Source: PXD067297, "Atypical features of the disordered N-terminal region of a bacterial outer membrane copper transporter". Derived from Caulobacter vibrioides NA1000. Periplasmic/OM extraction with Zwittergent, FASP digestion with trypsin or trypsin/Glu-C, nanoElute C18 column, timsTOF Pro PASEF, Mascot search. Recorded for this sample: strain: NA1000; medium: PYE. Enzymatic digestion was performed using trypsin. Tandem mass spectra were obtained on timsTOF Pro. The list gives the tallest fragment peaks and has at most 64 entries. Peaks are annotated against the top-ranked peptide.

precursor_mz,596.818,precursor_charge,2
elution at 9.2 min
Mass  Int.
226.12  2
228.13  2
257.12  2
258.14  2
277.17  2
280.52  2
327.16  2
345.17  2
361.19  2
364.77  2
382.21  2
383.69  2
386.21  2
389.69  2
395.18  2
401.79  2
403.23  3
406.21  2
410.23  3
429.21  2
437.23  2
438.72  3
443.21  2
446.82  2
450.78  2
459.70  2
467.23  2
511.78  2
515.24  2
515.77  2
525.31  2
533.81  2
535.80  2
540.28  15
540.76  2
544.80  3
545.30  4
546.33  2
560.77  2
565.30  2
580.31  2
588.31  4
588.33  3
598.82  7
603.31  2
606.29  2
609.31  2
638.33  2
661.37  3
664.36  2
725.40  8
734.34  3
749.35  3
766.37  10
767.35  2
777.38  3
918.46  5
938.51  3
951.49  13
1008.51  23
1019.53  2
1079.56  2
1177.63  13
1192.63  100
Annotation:
y3+	403.23
y5+	603.31
y6+	766.37
y6++	383.69
y7+	951.49
y8+	1008.51
y9+	1079.56
y9++	540.28
b6+	661.37
b8+	918.46
y2-NH3+	258.14
y3-NH3+	386.21
y4-NH3+	515.24
y6-NH3+	749.35
b4-NH3+	410.23
p-NH3++	588.31
p+	1192.63
internal-GK[Carbamidomethyl]Y	406.21
Candidate sequences:
#1 IAGK[Carbamidomethyl]YAEQQK (90%)
Modifications: carbamidomethylation on K4 | Monoisotopic mass: 1191.6248 Da | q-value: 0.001 | Protein: Ribosome-recycling factor (frr, B8GWS0) | Protein's organism: Caulobacter vibrioides | Neutral mass: 1191.621 Da | Residues the ladder does not order: Q9-K10